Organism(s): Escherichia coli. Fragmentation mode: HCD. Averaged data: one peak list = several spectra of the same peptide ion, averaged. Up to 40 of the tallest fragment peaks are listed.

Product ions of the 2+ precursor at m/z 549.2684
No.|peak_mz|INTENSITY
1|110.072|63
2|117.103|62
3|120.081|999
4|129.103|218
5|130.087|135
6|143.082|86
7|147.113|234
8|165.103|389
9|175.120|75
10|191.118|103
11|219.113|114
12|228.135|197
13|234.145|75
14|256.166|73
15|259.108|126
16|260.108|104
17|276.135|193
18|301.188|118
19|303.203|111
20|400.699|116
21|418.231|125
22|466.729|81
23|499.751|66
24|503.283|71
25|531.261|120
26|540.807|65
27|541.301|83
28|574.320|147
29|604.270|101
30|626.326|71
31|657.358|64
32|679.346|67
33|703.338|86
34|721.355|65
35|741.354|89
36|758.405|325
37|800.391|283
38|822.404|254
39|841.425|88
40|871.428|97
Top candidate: FQTM[Oxidation]AAEGVK (99%)
Mods: oxidation on M4; Elemental formula: C47H76N12O16S; Share of listed intensity explained: 54%; Order taken from the database: F1-Q2, A6-E7, G8-V9
Explained peaks:
- imm F, 120.081
- y8-CH4SO, 758.405
- y8, 822.404
- y1, 147.113
- y1-H2O, 129.103
- b2, 276.135
- y6, 574.320
- y1-NH3, 130.087
- b2-NH3, 259.108
- b5-CH4SO, 531.261
- y3, 303.203
- int(AA), 143.082
- y9-H2O^2, 466.729
- y5, 503.283
- y7, 721.355
- y7-CH4SO, 657.358